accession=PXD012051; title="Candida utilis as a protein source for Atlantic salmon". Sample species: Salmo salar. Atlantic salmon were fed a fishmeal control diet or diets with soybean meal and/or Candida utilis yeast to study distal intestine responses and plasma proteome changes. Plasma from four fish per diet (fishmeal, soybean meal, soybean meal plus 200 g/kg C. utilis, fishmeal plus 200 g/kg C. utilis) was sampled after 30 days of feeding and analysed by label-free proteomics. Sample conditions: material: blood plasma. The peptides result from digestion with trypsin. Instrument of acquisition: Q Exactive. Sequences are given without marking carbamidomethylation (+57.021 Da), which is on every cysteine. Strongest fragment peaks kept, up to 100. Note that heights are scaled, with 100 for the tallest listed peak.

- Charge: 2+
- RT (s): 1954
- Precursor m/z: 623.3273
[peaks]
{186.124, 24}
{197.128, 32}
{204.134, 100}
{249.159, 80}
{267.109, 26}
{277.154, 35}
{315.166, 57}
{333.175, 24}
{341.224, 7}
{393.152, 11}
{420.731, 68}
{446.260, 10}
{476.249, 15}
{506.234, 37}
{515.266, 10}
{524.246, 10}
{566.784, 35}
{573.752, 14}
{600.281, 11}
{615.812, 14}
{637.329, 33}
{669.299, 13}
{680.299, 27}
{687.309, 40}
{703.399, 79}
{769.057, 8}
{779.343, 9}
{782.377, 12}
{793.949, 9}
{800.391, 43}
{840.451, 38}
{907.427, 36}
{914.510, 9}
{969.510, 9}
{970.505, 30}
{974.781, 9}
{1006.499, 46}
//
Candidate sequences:
1. IYEHGSIIEGK - 99%
Mods: none
Elemental formula: C56H88N14O18
Monoisotopic mass: 1244.6401 Da
Explained intensity: 66%
Bond coverage: 9 of 10
Observed mass: 1244.640 Da
Order not fixed by the main ion series: G10-K11
Fragment assignments: 204.134 y2, 333.175 y3, 446.260 y4, 703.399 y7, 840.451 y8, 420.731 y8++, 566.784 y10++, 277.154 b2, 600.281 b5, 687.309 b6, 800.391 b7, 186.124 y2-H2O, 315.166 y3-H2O, 476.249 y9-H2O++, 669.299 b6-H2O, 782.377 b7-H2O, 249.159 a2, 267.109 int. EH